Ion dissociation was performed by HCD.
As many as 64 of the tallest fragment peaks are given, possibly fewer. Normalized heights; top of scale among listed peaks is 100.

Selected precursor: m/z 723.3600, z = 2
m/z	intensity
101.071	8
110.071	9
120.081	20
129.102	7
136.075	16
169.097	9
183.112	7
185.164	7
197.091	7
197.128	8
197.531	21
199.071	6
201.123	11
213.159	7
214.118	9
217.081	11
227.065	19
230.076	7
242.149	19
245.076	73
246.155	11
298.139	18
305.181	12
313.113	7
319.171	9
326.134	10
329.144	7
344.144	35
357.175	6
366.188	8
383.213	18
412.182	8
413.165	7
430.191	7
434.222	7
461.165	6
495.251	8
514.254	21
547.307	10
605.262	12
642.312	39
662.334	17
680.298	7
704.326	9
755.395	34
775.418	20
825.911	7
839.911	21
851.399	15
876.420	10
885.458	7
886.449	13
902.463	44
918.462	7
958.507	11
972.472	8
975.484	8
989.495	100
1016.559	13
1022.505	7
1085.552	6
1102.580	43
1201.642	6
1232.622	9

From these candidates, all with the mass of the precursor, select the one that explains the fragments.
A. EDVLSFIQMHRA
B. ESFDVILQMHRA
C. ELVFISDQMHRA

Choice A, EDVLSFIQMHRA.

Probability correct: 99%
Annotation:
y2 246.155
y3 383.213
y4 514.254
y5 642.312
y6 755.395
y7 902.463
y8 989.495
y8^2 495.251
y9 1102.580
y10 1201.642
b2 245.076
b3 344.144
y3-NH3 366.188
y8-NH3 972.472
y9-NH3 1085.552
b2-H2O 227.065
b3-H2O 326.134
a2 217.081
int(LS-H2O) 183.112
int(VL-CO) 185.164
int(LS) 201.123
int(VL) 213.159
int(IQ) 242.149
immonium Q 101.071
immonium H 110.071
immonium F 120.081